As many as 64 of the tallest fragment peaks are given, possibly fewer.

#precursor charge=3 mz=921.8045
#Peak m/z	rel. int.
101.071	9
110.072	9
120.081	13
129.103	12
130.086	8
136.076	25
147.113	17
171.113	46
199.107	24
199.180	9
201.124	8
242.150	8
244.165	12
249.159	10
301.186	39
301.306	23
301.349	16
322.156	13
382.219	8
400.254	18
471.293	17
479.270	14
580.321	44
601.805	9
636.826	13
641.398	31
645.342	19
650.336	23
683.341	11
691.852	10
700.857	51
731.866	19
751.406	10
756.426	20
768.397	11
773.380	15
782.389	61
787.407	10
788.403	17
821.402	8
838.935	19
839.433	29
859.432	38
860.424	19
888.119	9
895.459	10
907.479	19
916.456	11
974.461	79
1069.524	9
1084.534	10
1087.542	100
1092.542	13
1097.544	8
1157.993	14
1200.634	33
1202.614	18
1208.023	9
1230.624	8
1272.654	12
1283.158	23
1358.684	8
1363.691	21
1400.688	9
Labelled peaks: 147.113 (y1 +K), 244.165 (y2 +P), 301.186 (y3 +G), 400.254 (y4 +V), 471.293 (y5 +A), 641.398 (y7 +GI), 756.426 (y8 +N(deam)), 859.432 (y9 +C), 974.461 (y10 +D), 1087.542 (y11 +L), 1200.634 (y12 +I), 1363.691 (y13 +Y), 1092.542 (y21^2), 1283.158 (y24^2 +PQR), 888.119 (y25^3 +P), 199.107 (b2 +TP), 580.321 (b5 +PQR), 1272.654 (b12), 636.826 (b12^2), 700.857 (b13^2 +Q), 782.389 (b14^2 +Y), 838.935 (b15^2 +I), 129.103 (y1-H2O), 130.086 (y1-NH3), 1069.524 (y11-H2O), 691.852 (b13-H2O^2), 773.380 (b14-H2O^2), 171.113 (a2), 242.150 (internal-LQ), 382.219 (internal-PQR), 479.270 (internal-PPQR), 101.071 (immonium Q), 136.076 (immonium Y), 839.433 (b15^2 isotope)
Leading candidate: TPPQRPPPQGCLQYILDCN(deam)GIAVGPK
ID confidence: high, 99%
Modifications: deamidation on N19
Cleavages seen: 16 of 25
Taxon: Mus musculus
Precursor neutral mass: 2762.392 Da
Order not fixed by the main ion series: P3-R5, P6-L12, G20-I21

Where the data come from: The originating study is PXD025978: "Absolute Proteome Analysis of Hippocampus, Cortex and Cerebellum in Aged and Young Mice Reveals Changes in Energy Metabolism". Organism: Mus musculus. Sample conditions: strain: C57BL/10J; extract: SDS lysate, MED FASP LysC and trypsin digest. The protease used was trypsin. Acquired on Q Exactive HF with HCD.